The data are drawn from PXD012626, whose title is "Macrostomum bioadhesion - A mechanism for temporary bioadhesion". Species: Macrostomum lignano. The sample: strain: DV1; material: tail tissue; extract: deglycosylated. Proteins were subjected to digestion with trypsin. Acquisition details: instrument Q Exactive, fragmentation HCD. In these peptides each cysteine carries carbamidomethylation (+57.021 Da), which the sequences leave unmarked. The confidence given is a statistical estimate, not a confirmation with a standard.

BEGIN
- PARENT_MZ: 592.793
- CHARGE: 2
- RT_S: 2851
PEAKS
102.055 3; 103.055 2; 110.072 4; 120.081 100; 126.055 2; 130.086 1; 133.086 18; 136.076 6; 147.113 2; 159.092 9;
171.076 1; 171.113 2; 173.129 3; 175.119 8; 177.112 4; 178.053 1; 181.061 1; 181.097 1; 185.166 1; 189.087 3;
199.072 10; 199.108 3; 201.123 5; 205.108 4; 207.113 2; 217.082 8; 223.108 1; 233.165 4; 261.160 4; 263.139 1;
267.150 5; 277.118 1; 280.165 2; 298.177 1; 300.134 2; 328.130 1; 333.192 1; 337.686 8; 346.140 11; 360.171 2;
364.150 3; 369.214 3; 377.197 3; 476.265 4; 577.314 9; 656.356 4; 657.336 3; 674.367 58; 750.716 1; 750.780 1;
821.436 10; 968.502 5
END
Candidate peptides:
* ESFFPTVAMR, almost certain, 99%
Mods: none | Chemical formula: C54H81N13O15S | Monoisotopic mass: 1183.5696 Da | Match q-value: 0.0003 | Neutral mass: 1183.571 Da | Stretches of unproven order: E1-S2, A8-M9
Fragment ions: 102.055 is a1 | 120.081 is imm F | 171.113 is int. VA | 173.129 is int. TV-CO | 175.119 is y1 | 181.097 is int. PT-H2O | 189.087 is a2 | 199.072 is b2-H2O | 199.108 is int. PT | 201.123 is int. TV | 217.082 is b2 | 280.165 is int. PTV-H2O | 298.177 is int. PTV | 337.686 is y6^2 | 346.140 is b3-H2O | 360.171 is y3-NH3 | 364.150 is b3 | 369.214 is int. PTVA | 377.197 is y3 | 476.265 is y4 | 577.314 is y5 | 656.356 is y6-H2O | 657.336 is y6-NH3 | 674.367 is y6 | 821.436 is y7 | 968.502 is y8